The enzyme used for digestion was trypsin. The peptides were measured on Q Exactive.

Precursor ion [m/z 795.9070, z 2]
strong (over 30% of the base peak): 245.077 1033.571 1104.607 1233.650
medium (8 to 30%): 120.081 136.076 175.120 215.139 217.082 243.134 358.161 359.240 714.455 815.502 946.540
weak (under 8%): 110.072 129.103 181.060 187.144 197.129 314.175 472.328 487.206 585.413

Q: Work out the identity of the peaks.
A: y1 +R = 175.120, y3 +AL = 359.240, y4 +L = 472.328, y5 +L = 585.413, y6 +E = 714.455, y7 +T = 815.502, y8 +M = 946.540, y9 +S = 1033.571, y10 +A = 1104.607, y11 +E = 1233.650, b2 +DE = 245.077, b3 +L = 358.161, b4 +E = 487.206, a2 = 217.082, internal EL-CO = 215.139, internal EL = 243.134

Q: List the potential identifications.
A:
  DELEASMTELLALR, 99%

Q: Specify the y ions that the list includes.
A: y1, y3, y4, y5, y6, y7, y8, y9, y10 and y11.

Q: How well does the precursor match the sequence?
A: Calculation gives m/z 795.9058, hence an error of +1.5 ppm.

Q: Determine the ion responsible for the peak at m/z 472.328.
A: The ion observed at m/z 472.328 is y4. It represents the last 4 residues (LALR), charge 1+.

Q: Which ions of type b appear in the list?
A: b2, b3 and b4.